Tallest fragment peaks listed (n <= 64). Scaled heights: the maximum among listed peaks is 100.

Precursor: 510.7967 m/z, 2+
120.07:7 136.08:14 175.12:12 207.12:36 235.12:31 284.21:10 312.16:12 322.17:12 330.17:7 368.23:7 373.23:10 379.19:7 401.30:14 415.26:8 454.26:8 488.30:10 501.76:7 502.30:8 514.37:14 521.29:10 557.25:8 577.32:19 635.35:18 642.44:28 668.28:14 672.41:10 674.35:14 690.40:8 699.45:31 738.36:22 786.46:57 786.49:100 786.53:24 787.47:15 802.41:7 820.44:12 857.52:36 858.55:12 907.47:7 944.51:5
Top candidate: YASGGALLLR
Confidence: almost certain, 99%
Mods: none; Precursor mass error: +2.4 ppm; Bond coverage: 7 of 9; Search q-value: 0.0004; Order not shown by the fragments: G5-A6
Annotated peaks: 175.12 y(1); 401.30 y(3); 514.37 y(4); 642.44 y(6); 699.45 y(7); 786.49 y(8); 857.52 y(9); 235.12 b(2); 136.08 a(1); 207.12 a(2); 502.30 prec-17^2

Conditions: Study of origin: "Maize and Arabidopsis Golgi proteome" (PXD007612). Organisms in this study: Arabidopsis thaliana and Zea mays. The study compares the proteomes of ER and Golgi membranes isolated by flotation centrifugation from etiolated maize coleoptiles and young Arabidopsis leaves, focusing on cell wall synthesis enzymes. Maize Golgi membranes were further separated by free-flow electrophoresis into fractions to examine how the proteins are distributed across them. Digestion was done with trypsin. Analysis was carried out on TripleTOF 5600.